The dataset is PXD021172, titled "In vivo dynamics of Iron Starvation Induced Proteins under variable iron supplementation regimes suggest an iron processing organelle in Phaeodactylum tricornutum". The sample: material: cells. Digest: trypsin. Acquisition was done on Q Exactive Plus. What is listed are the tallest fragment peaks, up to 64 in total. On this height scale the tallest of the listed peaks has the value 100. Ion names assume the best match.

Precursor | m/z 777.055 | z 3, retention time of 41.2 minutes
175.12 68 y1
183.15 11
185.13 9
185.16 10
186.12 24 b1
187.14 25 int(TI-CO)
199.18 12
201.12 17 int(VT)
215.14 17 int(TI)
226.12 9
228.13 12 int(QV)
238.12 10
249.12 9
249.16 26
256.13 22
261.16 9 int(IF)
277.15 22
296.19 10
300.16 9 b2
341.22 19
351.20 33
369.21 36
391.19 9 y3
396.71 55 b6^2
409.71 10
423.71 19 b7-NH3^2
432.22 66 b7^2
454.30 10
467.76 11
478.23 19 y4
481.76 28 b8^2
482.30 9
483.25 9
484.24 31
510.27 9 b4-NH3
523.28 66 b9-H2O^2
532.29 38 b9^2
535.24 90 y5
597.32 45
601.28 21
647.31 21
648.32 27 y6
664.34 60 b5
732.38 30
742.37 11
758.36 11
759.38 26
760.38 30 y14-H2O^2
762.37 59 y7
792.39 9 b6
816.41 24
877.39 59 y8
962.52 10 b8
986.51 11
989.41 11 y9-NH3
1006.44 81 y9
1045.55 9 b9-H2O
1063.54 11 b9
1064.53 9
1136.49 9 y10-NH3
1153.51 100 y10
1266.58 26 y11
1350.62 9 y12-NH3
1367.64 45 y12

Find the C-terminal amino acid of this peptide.
R (arginine).

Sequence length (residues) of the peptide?
Its length is 20 residues.

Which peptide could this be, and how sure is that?
- [+57.0215]-KNQVHQAVTIFEDNLGSSER (0.90)

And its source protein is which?
Uncharacterized protein (PHATRDRAFT_46336, B7G0V7), residues 281 to 300.

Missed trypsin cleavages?
1 found, after K1.